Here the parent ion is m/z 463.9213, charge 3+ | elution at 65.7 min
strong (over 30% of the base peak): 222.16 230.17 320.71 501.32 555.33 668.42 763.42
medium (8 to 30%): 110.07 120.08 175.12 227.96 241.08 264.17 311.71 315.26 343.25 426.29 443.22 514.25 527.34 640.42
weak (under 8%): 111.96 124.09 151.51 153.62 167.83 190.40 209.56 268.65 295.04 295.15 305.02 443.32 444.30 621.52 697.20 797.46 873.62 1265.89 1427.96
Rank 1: [TMT6plex]-ITGFDLAMHR [99%]
Formula: C59[13C]4H101N16[15N]O16S
Precursor mass error: -1.2 ppm
Backbone bonds with an ion: 7 of 9
Order not fixed by the main ion series: F4-D5, M8-H9
Marked peaks: 110.07 -> H immonium, 120.08 -> F immonium, 175.12 -> y1, 230.17 -> whole tag, 295.15 -> y2-NH3, 315.26 -> a1, 343.25 -> b1, 426.29 -> b2-H2O, 443.22 -> y3, 444.30 -> b2, 501.32 -> b3, 514.25 -> y4, 763.42 -> b5

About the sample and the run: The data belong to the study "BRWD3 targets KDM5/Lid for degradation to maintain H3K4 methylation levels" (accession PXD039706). The analysed material came from Drosophila melanogaster. The sample: material: embryos; time: 18-24 h after egg laying; extract: anti-HA immunoprecipitation; mixed conditions: BRWD3-HA IP and Oregon-R control IP, 3 replicates each. Digestion protease: trypsin. Recorded with HCD fragmentation (instrument: Orbitrap Fusion).